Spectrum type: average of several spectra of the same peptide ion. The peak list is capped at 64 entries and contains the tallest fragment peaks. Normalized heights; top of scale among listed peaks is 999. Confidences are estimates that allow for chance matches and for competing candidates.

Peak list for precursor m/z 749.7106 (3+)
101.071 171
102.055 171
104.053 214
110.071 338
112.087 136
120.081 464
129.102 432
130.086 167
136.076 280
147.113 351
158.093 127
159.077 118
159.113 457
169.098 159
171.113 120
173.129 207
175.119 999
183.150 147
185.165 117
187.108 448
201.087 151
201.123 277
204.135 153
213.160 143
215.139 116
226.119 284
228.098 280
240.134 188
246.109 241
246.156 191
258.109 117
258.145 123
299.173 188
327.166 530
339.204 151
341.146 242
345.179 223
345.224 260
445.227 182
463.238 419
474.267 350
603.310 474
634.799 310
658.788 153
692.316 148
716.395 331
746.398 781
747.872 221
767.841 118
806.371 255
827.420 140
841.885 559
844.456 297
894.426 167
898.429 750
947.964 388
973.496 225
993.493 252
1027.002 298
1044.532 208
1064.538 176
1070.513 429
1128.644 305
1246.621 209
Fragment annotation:
m/z 175.12: y1 +R
m/z 246.16: y2 +A
m/z 345.22: y3 +V
m/z 474.27: y4 +E
m/z 603.31: y5 +E
m/z 716.40: y6 +I
m/z 844.46: y7 +Q
m/z 973.50: y8 +E
m/z 1044.53: y9 +A
m/z 187.11: b2 +VS
m/z 345.18: b4 +GT
m/z 158.09: y1-NH3
m/z 827.42: y7-NH3
m/z 993.49: y18-H2O++
m/z 169.10: b2-H2O
m/z 226.12: b3-H2O
m/z 327.17: b4-H2O
m/z 159.11: a2
m/z 228.10: internal SGT-H2O
m/z 240.13: internal GTV-H2O
m/z 246.11: internal SGT
m/z 258.15: internal GTV
m/z 101.07: imm. Q
m/z 102.06: imm. E
m/z 104.05: imm. M
m/z 112.09: imm. R-NH3
Proposed sequence: VSGTVLADIDTMAEQIEEVAR (0.99)
PTMs: none
Calculated monoisotopic mass: 2246.1100 Da
Matched intensity: 42%
Backbone bonds with an ion: 11 of 20

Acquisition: The sample derives from Escherichia coli. These are HCD spectra.